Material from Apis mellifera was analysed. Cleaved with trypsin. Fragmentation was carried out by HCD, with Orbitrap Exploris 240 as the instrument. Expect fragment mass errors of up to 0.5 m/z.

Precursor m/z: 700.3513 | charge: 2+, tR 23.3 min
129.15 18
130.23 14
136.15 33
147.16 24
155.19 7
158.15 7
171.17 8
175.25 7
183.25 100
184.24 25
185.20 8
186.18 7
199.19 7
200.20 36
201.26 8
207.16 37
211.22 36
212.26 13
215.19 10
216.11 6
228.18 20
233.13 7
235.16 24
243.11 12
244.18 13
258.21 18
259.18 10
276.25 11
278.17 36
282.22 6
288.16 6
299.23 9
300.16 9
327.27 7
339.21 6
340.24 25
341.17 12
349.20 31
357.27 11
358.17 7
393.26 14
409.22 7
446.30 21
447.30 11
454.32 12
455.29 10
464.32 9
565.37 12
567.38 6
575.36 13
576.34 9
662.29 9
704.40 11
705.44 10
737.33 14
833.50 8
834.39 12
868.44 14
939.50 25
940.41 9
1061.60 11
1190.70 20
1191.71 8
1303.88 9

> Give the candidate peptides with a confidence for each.
PLENLEEEGLEK (99%)

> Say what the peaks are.
y1-H2O 129.15
y1 147.16
a2 183.25
b2 211.22
y2-H2O 258.21
y2 276.25
b3 340.24
y4 446.30
b4 454.32
b5 567.38
y5 575.36
y6 704.40
y7 833.50

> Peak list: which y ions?
y1, y2, y4, y5, y6 and y7.